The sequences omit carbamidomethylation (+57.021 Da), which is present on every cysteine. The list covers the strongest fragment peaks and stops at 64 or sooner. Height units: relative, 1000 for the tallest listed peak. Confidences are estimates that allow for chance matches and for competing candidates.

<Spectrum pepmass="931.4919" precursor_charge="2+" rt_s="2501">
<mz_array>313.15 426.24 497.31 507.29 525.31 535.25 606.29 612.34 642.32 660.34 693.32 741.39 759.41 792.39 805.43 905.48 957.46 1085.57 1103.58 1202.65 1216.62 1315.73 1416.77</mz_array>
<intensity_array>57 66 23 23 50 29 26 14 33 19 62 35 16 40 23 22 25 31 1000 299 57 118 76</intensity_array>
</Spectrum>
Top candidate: FSPNTLVPTIVSASWDK
Assignment confidence: almost certain, 99%
Mods: none
Molecular formula: C86H132N20O26
Calculated monoisotopic mass: 1860.9622 Da
Bonds covered: 9 of 16
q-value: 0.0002
Order not shown by the fragments: F1-N4, P8-T9, S14-K17
Explained peaks: 535.25 [y4], 606.29 [y5], 693.32 [y6], 792.39 [y7], 905.48 [y8], 1103.58 [y10], 1202.65 [y11], 1315.73 [y12], 1416.77 [y13], 660.34 [b6], 759.41 [b7], 1085.57 [y10-H2O], 805.43 [y15-H2O++], 642.32 [b6-H2O], 741.39 [b7-H2O]

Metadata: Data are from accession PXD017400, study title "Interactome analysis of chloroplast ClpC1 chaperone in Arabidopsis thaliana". The biological material was derived from Arabidopsis thaliana. In vivo substrate trapping of the chloroplast chaperone CLPC1 in Arabidopsis thaliana. Rosette leaf extracts from plants expressing STREPII-tagged CLPC1 wild type or a Walker B trap mutant were affinity purified and analysed by gel-slice LC-MS/MS to find enriched interactors. The sample: material: rosette leaf, StrepTactin affinity eluate. The proteins were cleaved with trypsin. Spectra were acquired on Q Exactive.